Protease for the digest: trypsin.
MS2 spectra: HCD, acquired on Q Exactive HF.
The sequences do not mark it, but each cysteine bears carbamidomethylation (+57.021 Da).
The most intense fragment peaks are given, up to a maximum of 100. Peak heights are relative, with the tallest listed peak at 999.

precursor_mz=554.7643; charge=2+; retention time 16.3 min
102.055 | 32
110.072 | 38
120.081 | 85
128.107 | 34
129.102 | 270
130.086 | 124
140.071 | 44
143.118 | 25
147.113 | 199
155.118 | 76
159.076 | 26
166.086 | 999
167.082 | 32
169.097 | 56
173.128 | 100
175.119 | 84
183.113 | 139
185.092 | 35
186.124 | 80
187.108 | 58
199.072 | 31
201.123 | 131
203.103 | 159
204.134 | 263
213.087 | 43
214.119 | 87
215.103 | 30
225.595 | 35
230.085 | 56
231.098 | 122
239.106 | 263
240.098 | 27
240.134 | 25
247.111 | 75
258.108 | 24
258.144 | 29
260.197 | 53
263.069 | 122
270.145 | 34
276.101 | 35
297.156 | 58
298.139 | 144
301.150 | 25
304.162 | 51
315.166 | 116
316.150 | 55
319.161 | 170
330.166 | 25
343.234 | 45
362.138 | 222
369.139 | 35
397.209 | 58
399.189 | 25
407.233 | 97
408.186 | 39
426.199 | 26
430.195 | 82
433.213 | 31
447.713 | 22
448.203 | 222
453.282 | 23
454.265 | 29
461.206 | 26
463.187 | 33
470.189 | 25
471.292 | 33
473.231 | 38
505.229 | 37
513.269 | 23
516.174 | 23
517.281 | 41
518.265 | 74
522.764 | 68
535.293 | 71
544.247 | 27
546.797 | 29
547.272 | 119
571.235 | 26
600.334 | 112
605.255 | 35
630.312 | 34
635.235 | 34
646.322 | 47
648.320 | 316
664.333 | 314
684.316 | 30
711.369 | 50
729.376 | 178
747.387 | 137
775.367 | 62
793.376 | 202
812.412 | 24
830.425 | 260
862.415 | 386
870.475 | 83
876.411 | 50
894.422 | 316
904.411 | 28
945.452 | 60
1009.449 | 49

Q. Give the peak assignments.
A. 147.11 y1 +K | 204.13 y2 +G | 319.16 y3 +D | 448.20 y4 +E | 547.27 y5 +V | 648.32 y6 +T | 747.39 y7 +V | 862.42 y8 +D | 1009.45 y9 +M(+15.99) | 505.23 y9++ | 247.11 b2 +VM(+15.99) | 362.14 b3 +D | 461.21 b4 +V | 129.10 y1-H2O | 130.09 y1-NH3 | 186.12 y2-H2O | 187.11 y2-NH3 | 301.15 y3-H2O | 430.20 y4-H2O | 630.31 y6-H2O | 316.15 y6-NH3++ | 729.38 y7-H2O | 945.45 y9-CH4SO | 473.23 y9-CH4SO++ | 183.11 b2-CH4SO | 298.14 b3-CH4SO | 397.21 b4-CH4SO | 544.25 b5-H2O | 433.21 a4 | 522.76 prec-CH4SO++ | 330.17 int(TVE) | 463.19 int(M(+15.99)DVT) | 102.06 imm(E)

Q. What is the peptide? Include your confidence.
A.
  VM(+15.99)DVTVEDGK, probability 99%

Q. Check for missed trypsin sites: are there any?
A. It has none.

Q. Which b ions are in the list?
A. b2, b3 and b4.